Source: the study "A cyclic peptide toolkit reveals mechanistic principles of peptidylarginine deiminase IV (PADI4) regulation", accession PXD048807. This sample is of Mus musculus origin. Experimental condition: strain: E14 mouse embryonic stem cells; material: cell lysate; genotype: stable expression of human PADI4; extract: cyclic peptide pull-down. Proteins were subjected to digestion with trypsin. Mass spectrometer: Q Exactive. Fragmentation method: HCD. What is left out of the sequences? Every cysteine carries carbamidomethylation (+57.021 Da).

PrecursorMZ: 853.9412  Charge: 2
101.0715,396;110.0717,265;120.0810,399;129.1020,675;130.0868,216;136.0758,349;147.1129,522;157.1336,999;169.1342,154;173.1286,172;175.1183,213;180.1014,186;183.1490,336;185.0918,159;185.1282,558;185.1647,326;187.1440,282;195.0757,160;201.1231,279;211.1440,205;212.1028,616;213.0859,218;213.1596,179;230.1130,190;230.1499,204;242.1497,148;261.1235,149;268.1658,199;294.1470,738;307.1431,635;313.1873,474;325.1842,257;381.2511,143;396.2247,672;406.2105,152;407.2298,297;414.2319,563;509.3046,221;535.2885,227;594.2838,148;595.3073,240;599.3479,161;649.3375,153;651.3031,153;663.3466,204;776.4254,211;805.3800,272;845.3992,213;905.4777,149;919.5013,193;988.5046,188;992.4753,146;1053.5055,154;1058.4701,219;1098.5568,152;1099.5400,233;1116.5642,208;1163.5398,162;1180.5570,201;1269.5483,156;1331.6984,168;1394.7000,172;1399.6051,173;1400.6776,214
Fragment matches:
101.0715	Imm-Q
129.1020	y1-H2O
130.0868	y1-NH3
147.1129	y1
157.1336	a2
185.1282	b2
230.1499	y2-CH4SO
294.1470	y2
313.1873	b3
396.2247	b4-H2O
407.2298	y3
414.2319	b4
509.3046	b5-H2O
535.2885	y4
599.3479	y5-CH4SO
663.3466	y5
776.4254	y6
905.4777	y7
988.5046	y8-CH4SO
1116.5642	y9-CH4SO
1163.5398	y9-NH3
1180.5570	y9
1394.7000	y11
Likeliest peptide: AIQTLQM(+15.99)ELQQIM(+15.99)K, probability 99%
Mods: oxidation on M7 and oxidation on M13; Error: -3.8 ppm; Explained intensity: 47%; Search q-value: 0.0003; Organism: Mus musculus; Order taken from the database: A1-I2, Q6-M7